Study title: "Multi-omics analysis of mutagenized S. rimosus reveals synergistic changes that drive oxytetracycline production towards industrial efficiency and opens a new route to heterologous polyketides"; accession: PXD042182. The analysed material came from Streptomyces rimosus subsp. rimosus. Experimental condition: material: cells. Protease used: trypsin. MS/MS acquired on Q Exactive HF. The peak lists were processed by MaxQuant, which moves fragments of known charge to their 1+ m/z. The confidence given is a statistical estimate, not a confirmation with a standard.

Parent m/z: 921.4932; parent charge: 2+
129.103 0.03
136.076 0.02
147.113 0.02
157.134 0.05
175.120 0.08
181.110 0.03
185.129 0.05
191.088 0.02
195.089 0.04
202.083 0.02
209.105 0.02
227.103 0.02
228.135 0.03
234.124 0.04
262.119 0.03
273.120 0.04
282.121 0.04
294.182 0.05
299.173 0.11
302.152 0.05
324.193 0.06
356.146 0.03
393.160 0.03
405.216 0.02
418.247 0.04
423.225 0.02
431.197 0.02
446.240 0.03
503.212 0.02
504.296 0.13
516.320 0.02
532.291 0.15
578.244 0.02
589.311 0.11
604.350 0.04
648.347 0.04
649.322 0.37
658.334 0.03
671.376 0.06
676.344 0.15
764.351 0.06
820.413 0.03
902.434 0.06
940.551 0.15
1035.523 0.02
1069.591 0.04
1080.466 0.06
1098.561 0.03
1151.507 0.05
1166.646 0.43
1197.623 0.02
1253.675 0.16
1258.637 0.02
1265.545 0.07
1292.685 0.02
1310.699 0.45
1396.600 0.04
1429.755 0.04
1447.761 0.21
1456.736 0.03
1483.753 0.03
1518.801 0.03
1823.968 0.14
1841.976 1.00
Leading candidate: (-17.03)-QLVAHGSPEPVVEEVLR
Conf.: very strong, 99%
Mods: cyclisation to pyroglutamate on the N-terminus
Elemental formula: C82H132N22O26
Error: +1.9 ppm
Intensity explained: 66%
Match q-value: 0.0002
Source protein: Sorbitol dehydrogenase (gutB1, A0ABY3ZH23)
Observed mass: 1840.972 Da
Peaks accounted for:
175.120: y1
181.110: int. AH-CO
195.089: int. HG
209.105: int. AH
227.103: int. PE
282.121: int. HGS
324.193: b3
423.225: int. PEPV
504.296: a5
516.320: y4
532.291: b5
589.311: b6
648.347: a7
658.334: b7-H2O
676.344: b7
902.434: b9
940.551: y8
1069.591: y9
1098.561: b11
1166.646: y10
1197.623: b12
1253.675: y11
1292.685: y12-H2O
1310.699: y12
1429.755: y13-H2O
1447.761: y13
1518.801: y14
1841.976: precursor